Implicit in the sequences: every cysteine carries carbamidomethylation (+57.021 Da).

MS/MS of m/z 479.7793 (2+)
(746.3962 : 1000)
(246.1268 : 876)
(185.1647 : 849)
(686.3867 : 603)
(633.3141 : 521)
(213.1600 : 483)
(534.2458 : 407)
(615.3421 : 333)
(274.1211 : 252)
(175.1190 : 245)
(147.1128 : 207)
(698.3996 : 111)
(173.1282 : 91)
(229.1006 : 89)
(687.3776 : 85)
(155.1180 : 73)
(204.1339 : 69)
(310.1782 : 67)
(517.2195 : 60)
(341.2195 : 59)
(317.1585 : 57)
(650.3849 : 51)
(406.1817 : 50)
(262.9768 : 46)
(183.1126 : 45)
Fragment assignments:
175.1190  y1
185.1647  a2
213.1600  b2
317.1585  y5^2
341.2195  int(IVQ)
517.2195  y4-NH3
534.2458  y4
633.3141  y5
746.3962  y6
Proposed peptide: VIIVQACR (very strong)
Share of listed intensity explained: 55% | Cleavages seen: 4 of 7 | Stretches of unproven order: V1-I2, Q5-C7

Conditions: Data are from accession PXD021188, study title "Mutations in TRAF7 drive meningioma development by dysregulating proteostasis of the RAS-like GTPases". Sampled organism(s): Homo sapiens. Conditions of this sample: material: primary meningeal cells; extract: tryptic digest, total proteome. Cleaved with trypsin. Run on Q Exactive HF.